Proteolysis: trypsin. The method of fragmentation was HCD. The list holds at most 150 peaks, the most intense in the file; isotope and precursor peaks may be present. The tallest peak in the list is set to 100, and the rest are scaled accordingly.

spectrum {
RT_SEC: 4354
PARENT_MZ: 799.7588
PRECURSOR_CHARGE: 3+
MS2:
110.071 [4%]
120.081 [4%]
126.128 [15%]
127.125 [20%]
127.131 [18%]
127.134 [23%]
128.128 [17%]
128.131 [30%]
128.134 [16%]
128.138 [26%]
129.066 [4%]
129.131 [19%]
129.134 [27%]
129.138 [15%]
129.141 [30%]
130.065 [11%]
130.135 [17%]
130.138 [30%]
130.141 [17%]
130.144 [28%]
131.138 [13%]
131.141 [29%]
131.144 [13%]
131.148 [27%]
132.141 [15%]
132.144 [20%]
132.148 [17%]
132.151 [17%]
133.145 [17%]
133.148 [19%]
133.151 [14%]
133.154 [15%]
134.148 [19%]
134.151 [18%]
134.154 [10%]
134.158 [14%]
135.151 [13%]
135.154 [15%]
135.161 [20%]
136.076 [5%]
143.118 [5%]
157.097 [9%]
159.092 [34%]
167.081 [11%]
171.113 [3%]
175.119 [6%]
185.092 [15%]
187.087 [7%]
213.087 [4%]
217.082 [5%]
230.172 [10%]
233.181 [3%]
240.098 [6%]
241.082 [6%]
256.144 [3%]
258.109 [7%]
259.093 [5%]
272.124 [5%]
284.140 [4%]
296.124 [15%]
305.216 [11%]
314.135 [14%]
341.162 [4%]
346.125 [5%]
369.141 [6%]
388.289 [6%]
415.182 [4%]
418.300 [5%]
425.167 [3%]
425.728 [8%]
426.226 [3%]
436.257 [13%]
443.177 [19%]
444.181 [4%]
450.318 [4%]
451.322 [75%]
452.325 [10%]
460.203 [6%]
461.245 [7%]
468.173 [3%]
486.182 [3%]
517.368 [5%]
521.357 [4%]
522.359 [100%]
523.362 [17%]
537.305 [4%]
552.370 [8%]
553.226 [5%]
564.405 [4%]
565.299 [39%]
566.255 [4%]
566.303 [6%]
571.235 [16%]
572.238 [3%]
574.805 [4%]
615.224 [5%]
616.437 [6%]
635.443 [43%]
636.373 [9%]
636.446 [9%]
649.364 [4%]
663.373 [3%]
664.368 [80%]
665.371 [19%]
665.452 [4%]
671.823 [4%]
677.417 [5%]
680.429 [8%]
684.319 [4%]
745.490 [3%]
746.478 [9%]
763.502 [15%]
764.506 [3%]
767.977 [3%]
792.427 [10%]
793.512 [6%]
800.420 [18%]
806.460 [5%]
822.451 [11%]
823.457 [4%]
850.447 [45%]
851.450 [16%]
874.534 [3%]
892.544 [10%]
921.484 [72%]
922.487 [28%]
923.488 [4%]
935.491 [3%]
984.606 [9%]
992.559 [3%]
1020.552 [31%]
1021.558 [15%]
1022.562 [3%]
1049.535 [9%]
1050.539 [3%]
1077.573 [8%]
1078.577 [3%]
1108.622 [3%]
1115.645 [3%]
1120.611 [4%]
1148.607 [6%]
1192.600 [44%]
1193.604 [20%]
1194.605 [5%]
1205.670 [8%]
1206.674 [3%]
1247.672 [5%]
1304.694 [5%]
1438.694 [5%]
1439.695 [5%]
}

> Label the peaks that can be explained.
| m/z | ion |
|---|---|
| 451.322 | y1+ |
| 522.359 | y2+ |
| 635.443 | y3+ |
| 763.502 | y4+ |
| 892.544 | y5+ |
| 1108.622 | y7+ |
| 1205.670 | y8+ |
| 436.257 | b1+ |
| 565.299 | b2+ |
| 664.368 | b3+ |
| 850.447 | b4+ |
| 921.484 | b5+ |
| 1020.552 | b6+ |
| 1077.573 | b7+ |
| 1192.600 | b8+ |
| 745.490 | y4-H2O+ |
| 746.478 | y4-NH3+ |
| 874.534 | y5-H2O+ |
| 537.305 | a2+ |
| 636.373 | a3+ |
| 822.451 | a4+ |
| 992.559 | a6+ |
| 143.118 | int. AV-CO |
| 157.097 | int. VG |
| 167.081 | int. PS-H2O |
| 171.113 | int. AV |
| 185.092 | int. PS |
| 213.087 | int. DP |
| 217.082 | int. SE |
| 240.098 | int. EQ-H2O |
| 241.082 | int. EE-H2O |
| 258.109 | int. EQ |
| 259.093 | int. EE |
| 272.124 | int. VGD |
| 296.124 | int. PSE-H2O |
| 314.135 | int. PSE |
| 346.125 | int. SEE |
| 443.177 | int. PSEE |
| 571.235 | int. PSEEQ |
| 684.319 | int. PSEEQL |
| 159.092 | W immonium |
| 305.216 | whole tag |
| 126.128 | reporter |
| 127.125 | reporter |
| 127.131 | reporter |
| 127.134 | reporter |
| 128.128 | reporter |
| 128.131 | reporter |
| 128.134 | reporter |
| 128.138 | reporter |
| 129.131 | reporter |
| 129.134 | reporter |
| 129.138 | reporter |
| 129.141 | reporter |
| 130.135 | reporter |
| 130.138 | reporter |
| 130.141 | reporter |
| 130.144 | reporter |
| 131.138 | reporter |
| 131.141 | reporter |
| 131.144 | reporter |
| 131.148 | reporter |
| 132.141 | reporter |
| 132.144 | reporter |
| 132.148 | reporter |
| 132.151 | reporter |
| 133.145 | reporter |
| 133.148 | reporter |
| 133.151 | reporter |
| 133.154 | reporter |
| 134.148 | reporter |
| 134.151 | reporter |
| 134.154 | reporter |
| 134.158 | reporter |
| 135.151 | reporter |
| 135.154 | reporter |
| 135.161 | reporter |
| 444.181 | int. PSEE 13C |
| 452.325 | y1+ 13C |
| 523.362 | y2+ 13C |
| 566.303 | b2+ 13C |
| 572.238 | int. PSEEQ 13C |
| 636.446 | y3+ 13C |
| 665.371 | b3+ 13C |
| 764.506 | y4+ 13C |
| 823.457 | a4+ 13C |
| 851.450 | b4+ 13C |
| 922.487 | b5+ 13C |
| 923.488 | b5+ 13C2 |
| 1021.558 | b6+ 13C |
| 1022.562 | b6+ 13C2 |
| 1078.577 | b7+ 13C |
| 1193.604 | b8+ 13C |
| 1194.605 | b8+ 13C2 |
| 1206.674 | y8+ 13C |

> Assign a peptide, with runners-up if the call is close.
* [TMTpro]-MEVWAVGDPSEEQLAK[TMTpro] - 0.99

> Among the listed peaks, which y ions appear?
y1, y2, y3, y4, y5, y7 and y8.

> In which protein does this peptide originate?
MTOR-associated protein MEAK7 (MEAK7, Q6P9B6), residues 406 to 421.

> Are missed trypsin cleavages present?
The peptide contains none.

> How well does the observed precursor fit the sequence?
Error in ppm: +0.1 (calculated m/z 799.7587).